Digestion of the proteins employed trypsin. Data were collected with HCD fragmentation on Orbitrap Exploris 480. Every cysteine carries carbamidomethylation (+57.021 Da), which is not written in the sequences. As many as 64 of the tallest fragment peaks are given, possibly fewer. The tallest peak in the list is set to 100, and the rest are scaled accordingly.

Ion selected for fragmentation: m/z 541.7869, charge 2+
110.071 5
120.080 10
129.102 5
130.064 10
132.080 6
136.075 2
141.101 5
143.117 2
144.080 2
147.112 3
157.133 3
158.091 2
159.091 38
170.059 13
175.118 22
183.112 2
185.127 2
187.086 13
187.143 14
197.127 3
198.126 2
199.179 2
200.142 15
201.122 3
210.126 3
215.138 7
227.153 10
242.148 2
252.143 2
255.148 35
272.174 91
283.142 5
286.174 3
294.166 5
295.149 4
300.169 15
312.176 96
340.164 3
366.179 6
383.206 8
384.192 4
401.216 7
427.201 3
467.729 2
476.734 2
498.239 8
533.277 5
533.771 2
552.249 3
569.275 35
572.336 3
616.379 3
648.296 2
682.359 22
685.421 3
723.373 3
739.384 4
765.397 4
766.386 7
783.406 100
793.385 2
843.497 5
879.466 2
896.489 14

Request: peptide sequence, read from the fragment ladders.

The precursor at m/z 541.7869 with charge 2+ has a neutral mass of 1081.559 Da.

y ladder from the C-terminus, baseline water + proton = 19.018:
y1 175.118: +156.100 = R
y2 312.176: +137.058 = H
y3 427.201: +115.025 = D
y4 498.239: +71.038 = A
y5 569.275: +71.036 = A
y6 682.359: +113.084 = L/I
y7 783.406: +101.047 = T
y8 896.489: +113.083 = L/I
Going from the last y ion to the whole peptide (MH+): 186.08 = W

b series, reading in from the N-terminus, initial value a proton (1.007):
b2 300.169: +299.162 = a gap, perhaps L/I + W
b3 401.216: +101.047 = T

The sequence assigned to this spectrum is WITIAADHR, and its computed mass is 1081.567 Da. The mass differences alone cannot distinguish L from I.

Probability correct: 99%
Labelled peaks:
110.071 immonium H
157.133 internal IA-CO
158.091 y1-NH3
159.091 immonium W
175.118 y1
185.127 internal IA
187.143 internal IT-CO
197.127 internal IT-H2O
215.138 internal IT
272.174 a2
286.174 internal TIA
294.166 y2-H2O
295.149 y2-NH3
300.169 b2
312.176 y2
383.206 b3-H2O
401.216 b3
427.201 y3
498.239 y4
533.277 precursor-NH3++
552.249 y5-NH3
569.275 y5
682.359 y6
765.397 y7-H2O
766.386 y7-NH3
783.406 y7
879.466 y8-NH3
896.489 y8